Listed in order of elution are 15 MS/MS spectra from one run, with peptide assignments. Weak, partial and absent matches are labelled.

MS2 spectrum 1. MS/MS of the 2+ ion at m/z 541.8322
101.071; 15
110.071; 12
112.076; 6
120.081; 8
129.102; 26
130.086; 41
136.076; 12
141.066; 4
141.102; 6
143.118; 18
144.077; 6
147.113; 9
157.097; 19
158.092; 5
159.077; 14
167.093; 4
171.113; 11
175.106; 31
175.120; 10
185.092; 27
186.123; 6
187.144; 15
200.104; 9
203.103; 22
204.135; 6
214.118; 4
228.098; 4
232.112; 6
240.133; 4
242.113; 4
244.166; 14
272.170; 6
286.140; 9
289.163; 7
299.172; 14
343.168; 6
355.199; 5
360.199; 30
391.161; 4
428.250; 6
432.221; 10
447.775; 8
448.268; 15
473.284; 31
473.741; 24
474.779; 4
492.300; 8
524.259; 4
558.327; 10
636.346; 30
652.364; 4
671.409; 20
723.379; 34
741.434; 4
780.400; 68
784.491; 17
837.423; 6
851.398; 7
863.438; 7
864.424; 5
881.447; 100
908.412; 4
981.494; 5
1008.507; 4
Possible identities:
  VAQILK[Carbamidomethyl]EPK	60%
  VAQILKE[Carbamidomethyl]PK	15%
  none of these	25%
Interpreted peaks (best match): 147.113 -> y1; 244.166 -> y2; 558.327 -> y4; 671.409 -> y5; 784.491 -> y6; 492.300 -> y8^2; 171.113 -> b2; 299.172 -> b3; 129.102 -> y1-H2O; 130.086 -> y1-NH3; 355.199 -> y3-H2O; 447.775 -> y7-H2O^2; 448.268 -> y7-NH3^2; 143.118 -> a2; 428.250 -> internal LK[Carbamidomethyl]E; 101.071 -> imm Q

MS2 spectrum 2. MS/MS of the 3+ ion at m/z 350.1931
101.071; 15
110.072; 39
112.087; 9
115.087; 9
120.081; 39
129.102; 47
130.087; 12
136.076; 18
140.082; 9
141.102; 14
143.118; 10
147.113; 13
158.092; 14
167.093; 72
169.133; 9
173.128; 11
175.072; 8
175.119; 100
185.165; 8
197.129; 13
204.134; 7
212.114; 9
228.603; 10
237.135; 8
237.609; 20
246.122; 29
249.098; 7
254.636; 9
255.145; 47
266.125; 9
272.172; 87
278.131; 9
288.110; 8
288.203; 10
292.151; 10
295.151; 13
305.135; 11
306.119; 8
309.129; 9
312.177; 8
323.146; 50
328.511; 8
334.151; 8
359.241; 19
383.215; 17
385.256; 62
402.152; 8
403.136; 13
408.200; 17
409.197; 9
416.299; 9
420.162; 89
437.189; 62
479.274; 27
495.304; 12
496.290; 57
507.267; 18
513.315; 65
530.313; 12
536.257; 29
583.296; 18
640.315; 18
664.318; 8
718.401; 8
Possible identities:
  [Carbamidomethyl]-HQNVQLPR	45%
  H[Carbamidomethyl]QNVQLPR	30%
  none of these	25%
Interpreted peaks (best match): 175.119 -> y1; 272.172 -> y2; 385.256 -> y3; 513.315 -> y4; 323.146 -> b2; 437.189 -> b3; 536.257 -> b4; 664.318 -> b5; 158.092 -> y1-NH3; 255.145 -> y2-NH3; 495.304 -> y4-H2O; 496.290 -> y4-NH3; 305.135 -> b2-H2O; 306.119 -> b2-NH3; 420.162 -> b3-NH3; 167.093 -> a1; 295.151 -> a2; 409.197 -> a3; 101.071 -> imm Q; 110.072 -> imm H; 112.087 -> imm R-NH3

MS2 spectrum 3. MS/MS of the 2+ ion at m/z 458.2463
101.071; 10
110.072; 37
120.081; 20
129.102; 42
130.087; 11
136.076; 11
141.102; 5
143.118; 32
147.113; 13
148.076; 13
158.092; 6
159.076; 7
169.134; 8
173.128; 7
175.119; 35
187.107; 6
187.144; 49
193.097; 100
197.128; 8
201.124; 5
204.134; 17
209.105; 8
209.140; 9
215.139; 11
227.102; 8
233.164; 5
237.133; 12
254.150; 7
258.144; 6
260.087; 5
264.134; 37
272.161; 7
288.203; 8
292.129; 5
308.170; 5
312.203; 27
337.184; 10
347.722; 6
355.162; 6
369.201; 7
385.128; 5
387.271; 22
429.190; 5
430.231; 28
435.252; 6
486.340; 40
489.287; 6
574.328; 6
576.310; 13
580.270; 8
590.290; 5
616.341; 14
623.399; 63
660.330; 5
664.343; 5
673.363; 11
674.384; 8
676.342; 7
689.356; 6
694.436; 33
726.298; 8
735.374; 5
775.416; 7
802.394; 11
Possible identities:
  LSD[Carbamidomethyl]IPEGK	30%
  [Carbamidomethyl]-LSDIPEGK	5%
  none of these	65%
Interpreted peaks (best match): 147.113 -> y1; 204.134 -> y2; 430.231 -> y4; 272.161 -> y5^2; 802.394 -> y7; 201.124 -> b2; 129.102 -> y1-H2O; 130.087 -> y1-NH3; 187.107 -> y2-NH3; 355.162 -> b3-H2O; 173.128 -> a2

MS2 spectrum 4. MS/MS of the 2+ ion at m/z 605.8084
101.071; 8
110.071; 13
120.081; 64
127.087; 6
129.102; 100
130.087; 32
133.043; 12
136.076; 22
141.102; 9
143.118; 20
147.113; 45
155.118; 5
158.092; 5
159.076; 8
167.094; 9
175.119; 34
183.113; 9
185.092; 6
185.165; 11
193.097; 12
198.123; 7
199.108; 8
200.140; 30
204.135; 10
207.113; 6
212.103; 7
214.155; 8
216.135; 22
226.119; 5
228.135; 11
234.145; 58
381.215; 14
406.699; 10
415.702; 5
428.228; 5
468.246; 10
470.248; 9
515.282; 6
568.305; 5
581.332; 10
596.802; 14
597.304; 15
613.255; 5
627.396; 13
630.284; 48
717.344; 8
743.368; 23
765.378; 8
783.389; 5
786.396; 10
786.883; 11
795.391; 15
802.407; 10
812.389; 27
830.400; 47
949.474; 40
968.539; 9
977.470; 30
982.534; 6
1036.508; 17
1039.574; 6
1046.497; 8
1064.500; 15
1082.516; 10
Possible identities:
  [Carbamidomethyl]-VDRSDLSFSK	60%
  VD[Carbamidomethyl]RSDLSFSK	15%
  none of these	25%
Interpreted peaks (best match): 147.113 -> y1; 234.145 -> y2; 381.215 -> y3; 468.246 -> y4; 581.332 -> y5; 783.389 -> y7; 470.248 -> y8^2; 428.228 -> b3; 630.284 -> b5; 743.368 -> b6; 830.400 -> b7; 415.702 -> b7^2; 977.470 -> b8; 1064.500 -> b9; 130.087 -> y1-NH3; 216.135 -> y2-H2O; 765.378 -> y7-H2O; 1036.508 -> y9-H2O; 613.255 -> b5-NH3; 812.389 -> b7-H2O; 406.699 -> b7-H2O^2; 1046.497 -> b9-H2O; 129.102 -> a1; 802.407 -> a7; 949.474 -> a8; 596.802 -> precursor-H2O^2; 120.081 -> imm F; 597.304 -> precursor-H2O^2 iso1

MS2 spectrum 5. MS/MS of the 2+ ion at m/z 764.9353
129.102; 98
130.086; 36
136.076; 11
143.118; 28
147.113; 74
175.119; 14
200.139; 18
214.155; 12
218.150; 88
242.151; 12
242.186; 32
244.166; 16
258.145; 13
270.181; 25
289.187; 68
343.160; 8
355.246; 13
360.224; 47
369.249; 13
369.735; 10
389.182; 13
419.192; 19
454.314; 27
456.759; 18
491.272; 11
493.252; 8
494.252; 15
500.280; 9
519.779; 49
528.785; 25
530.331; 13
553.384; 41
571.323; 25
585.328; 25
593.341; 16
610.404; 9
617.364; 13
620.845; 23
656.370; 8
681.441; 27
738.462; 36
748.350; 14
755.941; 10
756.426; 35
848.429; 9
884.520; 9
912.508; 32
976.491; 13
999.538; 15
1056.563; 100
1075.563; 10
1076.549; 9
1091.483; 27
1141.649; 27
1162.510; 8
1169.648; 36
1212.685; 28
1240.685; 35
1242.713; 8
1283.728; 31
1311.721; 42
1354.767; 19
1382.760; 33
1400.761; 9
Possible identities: no reliable match

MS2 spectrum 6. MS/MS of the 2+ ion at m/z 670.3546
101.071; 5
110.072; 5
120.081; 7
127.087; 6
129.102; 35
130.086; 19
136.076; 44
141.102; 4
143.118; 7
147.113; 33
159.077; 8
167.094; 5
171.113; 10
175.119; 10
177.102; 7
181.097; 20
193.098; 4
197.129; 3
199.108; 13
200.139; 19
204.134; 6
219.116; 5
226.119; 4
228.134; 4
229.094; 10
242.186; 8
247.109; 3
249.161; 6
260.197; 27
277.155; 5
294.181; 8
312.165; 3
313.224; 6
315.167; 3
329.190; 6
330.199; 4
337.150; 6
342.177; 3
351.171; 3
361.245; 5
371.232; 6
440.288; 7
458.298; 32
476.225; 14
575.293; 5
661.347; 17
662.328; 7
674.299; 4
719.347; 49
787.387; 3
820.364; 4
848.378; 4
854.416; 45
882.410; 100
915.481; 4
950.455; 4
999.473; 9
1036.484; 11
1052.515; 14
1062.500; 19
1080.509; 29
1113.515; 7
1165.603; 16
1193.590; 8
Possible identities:
  RFD[Carbamidomethyl]VSGYPTLK	50%
  [Carbamidomethyl]-RFDVSGYPTLK	20%
  none of these	30%
Interpreted peaks (best match): 147.113 -> y1; 260.197 -> y2; 361.245 -> y3; 458.298 -> y4; 476.225 -> b3; 575.293 -> b4; 662.328 -> b5; 719.347 -> b6; 882.410 -> b7; 1080.509 -> b9; 1193.590 -> b10; 129.102 -> y1-H2O; 130.086 -> y1-NH3; 242.186 -> y2-H2O; 440.288 -> y4-H2O; 351.171 -> b6-H2O^2; 1062.500 -> b9-H2O; 854.416 -> a7; 1052.515 -> a9; 1165.603 -> a10; 661.347 -> precursor-H2O^2; 171.113 -> internal PT-CO; 181.097 -> internal PT-H2O; 199.108 -> internal PT; 120.081 -> imm F; 136.076 -> imm Y

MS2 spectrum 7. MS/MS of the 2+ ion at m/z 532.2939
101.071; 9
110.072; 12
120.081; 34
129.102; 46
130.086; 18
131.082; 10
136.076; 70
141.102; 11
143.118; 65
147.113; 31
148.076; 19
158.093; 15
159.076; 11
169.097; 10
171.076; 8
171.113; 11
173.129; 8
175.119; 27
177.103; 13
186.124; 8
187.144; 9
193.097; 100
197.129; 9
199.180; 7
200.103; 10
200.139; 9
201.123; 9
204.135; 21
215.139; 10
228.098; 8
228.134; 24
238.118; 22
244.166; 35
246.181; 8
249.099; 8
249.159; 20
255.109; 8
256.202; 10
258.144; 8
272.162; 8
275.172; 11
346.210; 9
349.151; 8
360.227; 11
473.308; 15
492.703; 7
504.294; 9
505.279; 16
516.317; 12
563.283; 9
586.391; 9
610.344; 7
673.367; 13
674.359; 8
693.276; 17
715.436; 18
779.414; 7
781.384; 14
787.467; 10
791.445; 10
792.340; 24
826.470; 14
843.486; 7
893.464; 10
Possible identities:
  [Carbamidomethyl]-YQELLNVK	90%
Interpreted peaks: 147.113 -> y1; 246.181 -> y2; 360.227 -> y3; 473.308 -> y4; 586.391 -> y5; 715.436 -> y6; 843.486 -> y7; 349.151 -> b2; 129.102 -> y1-H2O; 130.086 -> y1-NH3; 826.470 -> y7-NH3; 193.097 -> a1; 101.071 -> imm Q; 136.076 -> imm Y

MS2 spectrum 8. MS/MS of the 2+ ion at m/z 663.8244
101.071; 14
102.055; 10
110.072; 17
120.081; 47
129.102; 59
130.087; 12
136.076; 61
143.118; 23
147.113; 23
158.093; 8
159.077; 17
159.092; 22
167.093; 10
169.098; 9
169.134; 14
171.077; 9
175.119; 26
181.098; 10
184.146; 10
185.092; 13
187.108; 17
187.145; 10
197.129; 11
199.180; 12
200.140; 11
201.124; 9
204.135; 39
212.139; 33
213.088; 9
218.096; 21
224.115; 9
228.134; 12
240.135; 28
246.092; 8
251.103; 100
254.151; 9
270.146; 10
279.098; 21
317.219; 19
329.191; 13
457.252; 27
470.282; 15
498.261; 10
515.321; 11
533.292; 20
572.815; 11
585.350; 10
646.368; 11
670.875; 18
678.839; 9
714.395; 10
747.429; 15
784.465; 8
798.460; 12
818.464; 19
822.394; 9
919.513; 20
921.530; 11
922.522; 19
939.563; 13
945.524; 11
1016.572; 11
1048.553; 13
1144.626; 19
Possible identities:
  DYETATLSE[Carbamidomethyl]IK	35%
  DYETATLSEIK[Carbamidomethyl]	10%
  none of these	55%
Interpreted peaks (best match): 147.113 -> y1; 533.292 -> y4; 747.429 -> y6; 818.464 -> y7; 919.513 -> y8; 1048.553 -> y9; 279.098 -> b2; 129.102 -> y1-H2O; 130.087 -> y1-NH3; 251.103 -> a2; 102.055 -> imm E; 136.076 -> imm Y

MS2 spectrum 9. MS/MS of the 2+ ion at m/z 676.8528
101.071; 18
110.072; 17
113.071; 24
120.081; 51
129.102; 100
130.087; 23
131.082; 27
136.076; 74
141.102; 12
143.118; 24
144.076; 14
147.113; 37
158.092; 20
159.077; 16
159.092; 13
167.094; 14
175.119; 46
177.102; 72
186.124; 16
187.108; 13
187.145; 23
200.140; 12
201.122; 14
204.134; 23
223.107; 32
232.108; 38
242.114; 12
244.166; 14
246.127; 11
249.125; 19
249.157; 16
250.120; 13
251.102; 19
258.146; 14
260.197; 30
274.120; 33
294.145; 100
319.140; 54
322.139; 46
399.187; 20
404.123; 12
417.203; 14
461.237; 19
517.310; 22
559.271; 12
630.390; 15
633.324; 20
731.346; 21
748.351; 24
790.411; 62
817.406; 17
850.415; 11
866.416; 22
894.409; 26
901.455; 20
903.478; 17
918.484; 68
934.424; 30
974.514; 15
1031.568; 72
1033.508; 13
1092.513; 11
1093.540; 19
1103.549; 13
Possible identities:
  [Carbamidomethyl]-TYIQC[Carbamidomethyl]IAAISR	70%
  none of these	30%
Interpreted peaks: 175.119 -> y1; 517.310 -> y5; 630.390 -> y6; 918.484 -> y8; 1031.568 -> y9; 159.077 -> b1; 322.139 -> b2; 158.092 -> y1-NH3; 901.455 -> y8-NH3; 131.082 -> a1; 294.145 -> a2; 101.071 -> imm Q; 136.076 -> imm Y

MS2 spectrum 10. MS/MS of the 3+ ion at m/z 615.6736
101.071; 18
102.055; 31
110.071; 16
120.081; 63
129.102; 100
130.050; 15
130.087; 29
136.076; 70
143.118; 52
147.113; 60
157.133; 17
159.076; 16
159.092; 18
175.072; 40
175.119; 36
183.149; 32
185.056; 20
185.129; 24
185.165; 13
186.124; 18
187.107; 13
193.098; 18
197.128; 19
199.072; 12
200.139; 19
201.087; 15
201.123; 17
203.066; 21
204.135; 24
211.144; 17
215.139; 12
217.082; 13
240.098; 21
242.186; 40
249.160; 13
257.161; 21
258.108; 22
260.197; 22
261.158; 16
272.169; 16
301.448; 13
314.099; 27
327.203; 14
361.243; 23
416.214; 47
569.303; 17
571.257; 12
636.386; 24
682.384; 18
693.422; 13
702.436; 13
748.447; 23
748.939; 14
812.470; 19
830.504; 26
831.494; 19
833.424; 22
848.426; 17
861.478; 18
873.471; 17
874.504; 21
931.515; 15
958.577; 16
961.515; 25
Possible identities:
  DSEQIAELKQELVTLK via the M+1 peak	99%
Interpreted peaks: 147.113 -> y1; 260.197 -> y2; 361.243 -> y3; 702.436 -> y6; 830.504 -> y7; 958.577 -> y8; 636.386 -> y11^2; 203.066 -> b2; 129.102 -> y1-H2O; 130.087 -> y1-NH3; 242.186 -> y2-H2O; 748.447 -> y13-NH3^2; 812.470 -> y14-H2O^2; 185.056 -> b2-H2O; 314.099 -> b3-H2O; 175.072 -> a2; 101.071 -> imm Q; 102.055 -> imm E

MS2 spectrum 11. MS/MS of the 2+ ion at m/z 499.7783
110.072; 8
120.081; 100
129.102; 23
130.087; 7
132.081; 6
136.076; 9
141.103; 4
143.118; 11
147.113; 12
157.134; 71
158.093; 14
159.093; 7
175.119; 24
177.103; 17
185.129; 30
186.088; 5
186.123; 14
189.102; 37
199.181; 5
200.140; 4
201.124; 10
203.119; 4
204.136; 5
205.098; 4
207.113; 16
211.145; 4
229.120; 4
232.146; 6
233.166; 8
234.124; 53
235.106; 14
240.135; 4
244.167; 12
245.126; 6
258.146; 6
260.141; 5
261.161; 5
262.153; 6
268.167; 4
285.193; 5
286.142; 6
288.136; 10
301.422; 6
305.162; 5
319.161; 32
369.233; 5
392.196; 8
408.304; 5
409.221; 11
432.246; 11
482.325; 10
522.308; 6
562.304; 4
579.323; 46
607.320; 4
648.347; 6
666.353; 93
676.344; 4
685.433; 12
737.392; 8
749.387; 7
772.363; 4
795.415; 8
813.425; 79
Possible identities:
  ALFSGLFSR via the M+1 peak	99%
Interpreted peaks: 175.119 -> y1; 262.153 -> y2; 409.221 -> y3; 522.308 -> y4; 579.323 -> y5; 666.353 -> y6; 813.425 -> y7; 185.129 -> b2; 158.093 -> y1-NH3; 245.126 -> y2-NH3; 392.196 -> y3-NH3; 562.304 -> y5-NH3; 648.347 -> y6-H2O; 795.415 -> y7-H2O; 157.134 -> a2; 207.113 -> internal FS-CO; 233.166 -> internal LF-CO; 235.106 -> internal FS; 240.135 -> internal SGL-H2O; 258.146 -> internal SGL; 261.161 -> internal LF; 120.081 -> imm F

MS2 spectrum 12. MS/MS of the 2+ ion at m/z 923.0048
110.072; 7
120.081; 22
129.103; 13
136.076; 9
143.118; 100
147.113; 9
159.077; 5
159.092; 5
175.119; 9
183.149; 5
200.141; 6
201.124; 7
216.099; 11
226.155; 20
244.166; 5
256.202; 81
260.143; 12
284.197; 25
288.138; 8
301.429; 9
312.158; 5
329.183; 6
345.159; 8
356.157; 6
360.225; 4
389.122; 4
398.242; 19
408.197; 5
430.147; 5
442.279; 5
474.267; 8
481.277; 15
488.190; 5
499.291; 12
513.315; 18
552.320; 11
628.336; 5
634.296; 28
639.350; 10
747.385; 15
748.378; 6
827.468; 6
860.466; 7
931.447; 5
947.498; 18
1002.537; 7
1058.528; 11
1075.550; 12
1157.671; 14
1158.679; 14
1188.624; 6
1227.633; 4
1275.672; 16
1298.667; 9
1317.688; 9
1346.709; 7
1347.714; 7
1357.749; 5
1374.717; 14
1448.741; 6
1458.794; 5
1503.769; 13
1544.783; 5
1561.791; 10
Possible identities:
  [Carbamidomethyl]-IINTASIQSLIC[Carbamidomethyl]NNVK	35%
  none of these	65%
Interpreted peaks: 147.113 -> y1; 360.225 -> y3; 474.267 -> y4; 634.296 -> y5; 747.385 -> y6; 860.466 -> y7; 947.498 -> y8; 1075.550 -> y9; 1188.624 -> y10; 1275.672 -> y11; 1346.709 -> y12; 1561.791 -> y14; 284.197 -> b2; 398.242 -> b3; 499.291 -> b4; 129.103 -> y1-H2O; 1058.528 -> y9-NH3; 1544.783 -> y14-NH3; 481.277 -> b4-H2O; 552.320 -> b5-H2O; 639.350 -> b6-H2O; 143.118 -> a1; 256.202 -> a2; 159.077 -> internal AS; 201.124 -> internal SI; 216.099 -> internal NT; 329.183 -> internal INT; 389.122 -> internal C[Carbamidomethyl]NN; 488.190 -> internal C[Carbamidomethyl]NNV; 1347.714 -> y12 iso1

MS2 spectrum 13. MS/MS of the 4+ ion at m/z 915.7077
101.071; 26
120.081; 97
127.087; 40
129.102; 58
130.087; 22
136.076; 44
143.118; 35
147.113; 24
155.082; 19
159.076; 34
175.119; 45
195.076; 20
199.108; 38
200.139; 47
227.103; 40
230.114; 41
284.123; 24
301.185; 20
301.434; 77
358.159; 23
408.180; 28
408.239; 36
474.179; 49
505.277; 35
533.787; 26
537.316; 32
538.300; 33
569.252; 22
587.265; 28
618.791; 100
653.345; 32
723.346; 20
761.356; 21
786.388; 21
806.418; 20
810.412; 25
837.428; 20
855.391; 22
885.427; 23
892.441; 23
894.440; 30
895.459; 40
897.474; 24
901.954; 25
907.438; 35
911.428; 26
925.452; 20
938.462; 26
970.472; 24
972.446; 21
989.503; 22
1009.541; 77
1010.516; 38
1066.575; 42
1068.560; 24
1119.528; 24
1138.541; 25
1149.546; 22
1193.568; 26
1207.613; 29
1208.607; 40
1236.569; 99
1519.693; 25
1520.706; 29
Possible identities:
  TQDEIPALSVSRPQTGLSFLGPEPEDLEDLYSR	90%
Interpreted peaks: 175.119 -> y1; 538.300 -> y4; 895.459 -> y7; 1236.569 -> y10; 618.791 -> y10^2; 1519.693 -> y13; 230.114 -> b2; 474.179 -> b4; 587.265 -> b5; 897.474 -> b17^2; 569.252 -> b5-H2O; 284.123 -> internal GPE; 358.159 -> internal DEI; 101.071 -> imm Q; 120.081 -> imm F; 136.076 -> imm Y; 1520.706 -> y13 iso1

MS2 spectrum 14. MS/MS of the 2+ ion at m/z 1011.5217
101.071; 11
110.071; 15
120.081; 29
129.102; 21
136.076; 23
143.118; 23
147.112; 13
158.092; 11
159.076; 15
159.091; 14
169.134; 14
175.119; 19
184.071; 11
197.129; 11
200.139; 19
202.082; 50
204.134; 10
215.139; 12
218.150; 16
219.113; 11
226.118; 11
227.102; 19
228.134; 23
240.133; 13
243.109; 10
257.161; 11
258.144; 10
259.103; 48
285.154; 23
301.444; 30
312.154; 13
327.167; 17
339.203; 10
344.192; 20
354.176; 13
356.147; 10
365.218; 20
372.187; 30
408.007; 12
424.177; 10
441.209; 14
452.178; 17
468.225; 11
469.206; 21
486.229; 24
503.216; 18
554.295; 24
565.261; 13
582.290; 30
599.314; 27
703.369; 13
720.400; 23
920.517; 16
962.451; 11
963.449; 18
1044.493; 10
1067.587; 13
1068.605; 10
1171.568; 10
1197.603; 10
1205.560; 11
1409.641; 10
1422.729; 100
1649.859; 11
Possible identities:
  NSGINLPEEFSINQIFAK via the M+1 peak	99%
Interpreted peaks: 147.112 -> y1; 218.150 -> y2; 365.218 -> y3; 720.400 -> y6; 920.517 -> y8; 1067.587 -> y9; 1422.729 -> y12; 1649.859 -> y14; 202.082 -> b2; 259.103 -> b3; 372.187 -> b4; 486.229 -> b5; 599.314 -> b6; 129.102 -> y1-H2O; 200.139 -> y2-H2O; 703.369 -> y6-NH3; 184.071 -> b2-H2O; 354.176 -> b4-H2O; 468.225 -> b5-H2O; 469.206 -> b5-NH3; 582.290 -> b6-NH3; 344.192 -> a4; 219.113 -> internal FA; 227.102 -> internal PE; 228.134 -> internal IN; 240.133 -> internal SGI-H2O; 243.109 -> internal NQ; 258.144 -> internal SGI; 285.154 -> internal GIN; 356.147 -> internal PEE; 503.216 -> internal PEEF; 101.071 -> imm Q; 120.081 -> imm F

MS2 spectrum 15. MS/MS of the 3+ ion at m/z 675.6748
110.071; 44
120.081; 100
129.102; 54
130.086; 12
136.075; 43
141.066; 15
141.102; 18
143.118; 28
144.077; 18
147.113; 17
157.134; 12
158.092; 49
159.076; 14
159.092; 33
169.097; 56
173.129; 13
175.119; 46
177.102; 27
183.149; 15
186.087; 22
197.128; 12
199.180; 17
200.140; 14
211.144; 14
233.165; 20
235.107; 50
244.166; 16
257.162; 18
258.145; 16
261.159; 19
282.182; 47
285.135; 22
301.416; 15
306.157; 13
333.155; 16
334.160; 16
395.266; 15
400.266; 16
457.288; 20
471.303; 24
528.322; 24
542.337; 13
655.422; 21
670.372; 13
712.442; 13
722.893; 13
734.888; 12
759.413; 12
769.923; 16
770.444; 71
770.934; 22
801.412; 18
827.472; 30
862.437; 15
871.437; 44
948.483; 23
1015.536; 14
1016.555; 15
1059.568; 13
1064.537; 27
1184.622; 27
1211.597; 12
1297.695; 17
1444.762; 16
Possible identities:
  DFGC[Carbamidomethyl]ALLANLFASEGRPGK via the M+2 peak	60%
  none of these	40%
Interpreted peaks: 147.113 -> y1; 457.288 -> y4; 801.412 -> y8; 948.483 -> y9; 129.102 -> y1-H2O; 130.086 -> y1-NH3; 235.107 -> a2; 120.081 -> imm F

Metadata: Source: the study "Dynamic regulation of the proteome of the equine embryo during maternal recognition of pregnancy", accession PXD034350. Taxon: Equus caballus. The study examines how the proteome and transcriptome of the equine embryo change during maternal recognition of pregnancy. Embryos were collected by uterine flushing from mares on days 10 to 13 after ovulation, and proteins were compared mainly between small (≤5 mm) and large (≥7 mm) embryos. Experimental condition: material: embryo (conceptus). enzyme=trypsin. Fragmentation by HCD; spectra measured on Q Exactive HF.